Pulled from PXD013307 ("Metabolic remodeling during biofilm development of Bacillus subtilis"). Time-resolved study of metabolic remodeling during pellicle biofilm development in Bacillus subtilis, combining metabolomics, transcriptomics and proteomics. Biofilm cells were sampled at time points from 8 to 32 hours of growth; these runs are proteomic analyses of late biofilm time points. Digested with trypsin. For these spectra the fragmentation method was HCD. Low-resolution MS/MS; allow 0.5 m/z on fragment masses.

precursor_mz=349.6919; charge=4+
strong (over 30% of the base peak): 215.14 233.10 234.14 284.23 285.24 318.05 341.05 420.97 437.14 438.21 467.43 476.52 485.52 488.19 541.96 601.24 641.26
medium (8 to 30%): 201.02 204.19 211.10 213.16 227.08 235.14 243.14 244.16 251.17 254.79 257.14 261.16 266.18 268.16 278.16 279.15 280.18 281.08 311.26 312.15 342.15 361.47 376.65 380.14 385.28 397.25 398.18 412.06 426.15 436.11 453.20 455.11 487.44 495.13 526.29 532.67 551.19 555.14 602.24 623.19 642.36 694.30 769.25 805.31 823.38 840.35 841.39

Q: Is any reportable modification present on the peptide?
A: No, there is none to report.

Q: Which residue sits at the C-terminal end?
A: The residue is lysine (K).

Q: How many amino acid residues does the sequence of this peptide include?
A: 12 amino acid residues.

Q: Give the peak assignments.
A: b2 = 201.02, y2-18 = 266.18, y2 = 284.23, y6^2 = 385.28, y3 = 397.25, y7^2 = 420.97, y8^2 = 485.52, y4 = 526.29, y9^2 = 541.96, y5 = 641.26, y5+i = 642.36, y7 = 840.35, y7+i = 841.39

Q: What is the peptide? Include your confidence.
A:
1. EALLEAKDEIHK (0.99)

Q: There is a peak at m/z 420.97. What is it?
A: That peak, m/z 420.97, is y7^2: the last 7 residues (AKDEIHK), charge 2+.

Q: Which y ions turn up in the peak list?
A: y2, y3, y4, y5, y6, y7, y8 and y9.

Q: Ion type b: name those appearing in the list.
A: b2.

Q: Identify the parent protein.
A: Ribonuclease Y (rny, O31774), residues 57 to 68.